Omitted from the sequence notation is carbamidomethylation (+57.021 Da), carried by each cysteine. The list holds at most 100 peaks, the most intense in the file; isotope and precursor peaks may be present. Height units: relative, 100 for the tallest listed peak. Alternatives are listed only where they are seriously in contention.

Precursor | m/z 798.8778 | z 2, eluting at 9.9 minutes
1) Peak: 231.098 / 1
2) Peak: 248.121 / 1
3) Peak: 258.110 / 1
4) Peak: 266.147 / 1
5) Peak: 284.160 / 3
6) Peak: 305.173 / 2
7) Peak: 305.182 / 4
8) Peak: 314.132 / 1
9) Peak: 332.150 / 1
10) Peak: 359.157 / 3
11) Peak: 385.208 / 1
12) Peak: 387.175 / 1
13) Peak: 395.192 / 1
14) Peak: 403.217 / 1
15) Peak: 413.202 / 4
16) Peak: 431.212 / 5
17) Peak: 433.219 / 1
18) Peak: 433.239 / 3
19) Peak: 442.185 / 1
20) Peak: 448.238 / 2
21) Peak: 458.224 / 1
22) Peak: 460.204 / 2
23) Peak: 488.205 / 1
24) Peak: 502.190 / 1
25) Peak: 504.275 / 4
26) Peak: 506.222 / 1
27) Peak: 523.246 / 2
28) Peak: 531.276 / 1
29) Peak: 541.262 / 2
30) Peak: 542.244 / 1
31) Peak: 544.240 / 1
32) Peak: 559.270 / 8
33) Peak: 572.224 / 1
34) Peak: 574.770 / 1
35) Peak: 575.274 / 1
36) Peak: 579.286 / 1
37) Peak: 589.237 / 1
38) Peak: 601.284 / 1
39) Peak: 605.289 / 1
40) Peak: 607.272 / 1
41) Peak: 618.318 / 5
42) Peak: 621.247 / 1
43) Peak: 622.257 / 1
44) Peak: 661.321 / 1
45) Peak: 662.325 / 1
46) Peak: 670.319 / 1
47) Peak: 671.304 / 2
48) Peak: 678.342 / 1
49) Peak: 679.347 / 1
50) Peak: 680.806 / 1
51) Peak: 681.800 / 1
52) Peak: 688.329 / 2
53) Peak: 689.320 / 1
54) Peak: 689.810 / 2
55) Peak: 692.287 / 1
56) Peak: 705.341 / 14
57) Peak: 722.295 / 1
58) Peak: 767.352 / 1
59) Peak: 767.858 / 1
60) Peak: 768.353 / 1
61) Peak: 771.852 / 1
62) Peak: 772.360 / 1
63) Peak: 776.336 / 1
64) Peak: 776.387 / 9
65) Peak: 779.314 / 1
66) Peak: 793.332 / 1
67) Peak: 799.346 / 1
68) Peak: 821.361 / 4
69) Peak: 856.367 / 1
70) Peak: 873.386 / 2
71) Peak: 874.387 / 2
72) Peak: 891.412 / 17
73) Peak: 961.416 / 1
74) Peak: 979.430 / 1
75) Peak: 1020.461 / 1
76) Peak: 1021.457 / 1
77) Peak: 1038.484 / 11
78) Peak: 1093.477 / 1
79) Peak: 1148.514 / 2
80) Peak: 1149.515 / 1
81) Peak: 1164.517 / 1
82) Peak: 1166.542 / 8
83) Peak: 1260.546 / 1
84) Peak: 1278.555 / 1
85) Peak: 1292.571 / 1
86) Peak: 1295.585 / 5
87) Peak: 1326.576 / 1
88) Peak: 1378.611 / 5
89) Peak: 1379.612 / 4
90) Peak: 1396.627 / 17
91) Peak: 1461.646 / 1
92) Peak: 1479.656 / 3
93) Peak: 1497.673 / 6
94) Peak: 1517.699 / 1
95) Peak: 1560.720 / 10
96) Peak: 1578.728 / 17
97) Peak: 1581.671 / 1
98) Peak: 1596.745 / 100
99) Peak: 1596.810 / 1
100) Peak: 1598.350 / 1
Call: VTTEQFDASNAQTGK
Estimated probability: 99%
Runners-up: n/a
Modified residues: none; Formula: C66H105N19O27; Calculated monoisotopic mass: 1595.7427 Da; Bonds covered: 12 of 14; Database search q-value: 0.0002; Observed mass: 1595.741 Da; Residues the ladder does not order: T13-K15
Identified fragments:
  1596.75 prec
  1396.63 y13
  891.41 y9
  705.34 y7
  1038.48 y10
  776.39 y8
  559.27 b5
  1166.54 y11
  1497.67 y14
  618.32 y6
  1295.59 y12
  1378.61 y13-H2O
  431.21 b4
  305.18 y3
  821.36 b7
  1379.61 y13-H2O isotope
  504.28 y5
  413.20 b4-H2O
  433.24 y4
  284.16 b3-H2O
  359.16 internal TEQ
  1479.66 y14-H2O
  460.20 internal TTEQ
  689.81 y13-H2O^2+
  688.33 b6-H2O
  541.26 b5-H2O
  689.32 b6-NH3
  403.22 a4
  1278.56 y12-NH3
  542.24 b5-NH3
  961.42 b9-H2O
  531.28 a5
  979.43 b9
  574.77 y11-H2O^2+
  231.10 internal TE
  575.27 y11-H2O^2+ isotope
  506.22 internal TEQF
  1020.46 y10-H2O
  1021.46 y10-H2O isotope
  1292.57 b12
  1093.48 b10
  601.28 y6-NH3
  1164.52 b11

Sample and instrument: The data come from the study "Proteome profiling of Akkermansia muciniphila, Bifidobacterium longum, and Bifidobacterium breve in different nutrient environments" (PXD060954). Derived from Akkermansia muciniphila ATCC BAA-835. Sample conditions: strain: ATCC BAA-835; treatment: monoculture; medium: BHI base medium; material: cell pellet; time: 24 h. For digestion, trypsin was used. MS instrument: timsTOF Pro.